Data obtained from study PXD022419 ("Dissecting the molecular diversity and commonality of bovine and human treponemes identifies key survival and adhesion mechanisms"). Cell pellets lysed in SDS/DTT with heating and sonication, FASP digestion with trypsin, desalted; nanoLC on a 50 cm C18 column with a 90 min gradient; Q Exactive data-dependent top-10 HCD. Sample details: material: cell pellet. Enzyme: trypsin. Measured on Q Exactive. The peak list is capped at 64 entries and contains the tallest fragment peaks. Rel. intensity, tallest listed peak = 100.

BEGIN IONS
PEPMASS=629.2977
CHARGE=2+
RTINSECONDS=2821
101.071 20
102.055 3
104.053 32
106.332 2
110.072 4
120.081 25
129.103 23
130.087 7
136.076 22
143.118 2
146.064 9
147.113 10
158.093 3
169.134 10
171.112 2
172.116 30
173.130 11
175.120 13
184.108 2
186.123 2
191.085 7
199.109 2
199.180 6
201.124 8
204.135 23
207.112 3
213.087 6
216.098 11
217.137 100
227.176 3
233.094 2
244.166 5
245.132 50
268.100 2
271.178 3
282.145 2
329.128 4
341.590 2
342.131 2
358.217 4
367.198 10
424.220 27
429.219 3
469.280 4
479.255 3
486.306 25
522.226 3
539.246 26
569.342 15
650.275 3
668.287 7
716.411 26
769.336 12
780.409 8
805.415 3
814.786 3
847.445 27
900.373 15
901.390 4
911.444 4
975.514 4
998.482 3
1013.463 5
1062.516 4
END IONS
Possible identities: {"MLIMTEN[+0.9840]GYGK": "99%"}
Modifications: deamidation on N7
Formula: C54H88N12O18S2
Monoisotopic mass: 1256.5781 Da
Mass error: +2.2 ppm
Protein: DNA gyrase subunit A (gyrA, A0A0B7GWI4)
Neutral mass: 1256.581 Da
Residues the ladder does not order: M1-L2
Fragment assignments: 102.055 E immonium, 104.053 M immonium, 129.103 y1-18, 130.087 y1-17, 136.076 Y immonium, 147.113 y1, 186.123 y2-18, 199.180 int. LI-28, 204.135 y2, 217.137 a2, 227.176 int. LI, 233.094 int. MT, 245.132 b2, 358.217 b3, 367.198 y3, 424.220 y4, 539.246 y5, 650.275 y6-18, 668.287 y6, 769.336 y7, 900.373 y8, 1013.463 y9